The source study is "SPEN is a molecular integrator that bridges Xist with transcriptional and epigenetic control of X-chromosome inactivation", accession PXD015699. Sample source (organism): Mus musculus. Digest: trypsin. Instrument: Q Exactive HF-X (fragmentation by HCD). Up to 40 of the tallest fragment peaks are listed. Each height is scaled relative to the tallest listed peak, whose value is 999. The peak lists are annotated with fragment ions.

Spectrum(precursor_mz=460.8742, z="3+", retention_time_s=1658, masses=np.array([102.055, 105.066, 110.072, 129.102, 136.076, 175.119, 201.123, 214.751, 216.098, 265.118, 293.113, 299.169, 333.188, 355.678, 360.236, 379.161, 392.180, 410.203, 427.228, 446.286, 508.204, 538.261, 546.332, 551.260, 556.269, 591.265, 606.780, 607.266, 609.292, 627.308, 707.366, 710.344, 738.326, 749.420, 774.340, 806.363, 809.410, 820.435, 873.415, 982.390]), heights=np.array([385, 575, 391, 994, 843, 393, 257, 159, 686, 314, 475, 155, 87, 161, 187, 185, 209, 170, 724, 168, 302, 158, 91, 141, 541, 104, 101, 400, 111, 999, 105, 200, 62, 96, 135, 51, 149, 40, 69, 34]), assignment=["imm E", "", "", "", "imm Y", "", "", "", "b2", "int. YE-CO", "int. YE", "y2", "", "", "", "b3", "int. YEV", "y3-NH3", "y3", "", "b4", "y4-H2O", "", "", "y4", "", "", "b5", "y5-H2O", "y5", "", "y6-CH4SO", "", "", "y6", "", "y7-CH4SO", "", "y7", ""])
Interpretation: SQYEVM(ox)AEQNR(+10)
Estimated confidence: 0.99
Not ruled out: none
Formula: C49[13C]6H87N13[15N]4O22S | Monoisotopic mass: 1379.6015 Da | Precursor mass error: -0.5 ppm | Matched intensity: 63% | Precursor neutral mass: 1379.601 Da | Residues whose order the peaks leave open: S1-Q2, N10-R11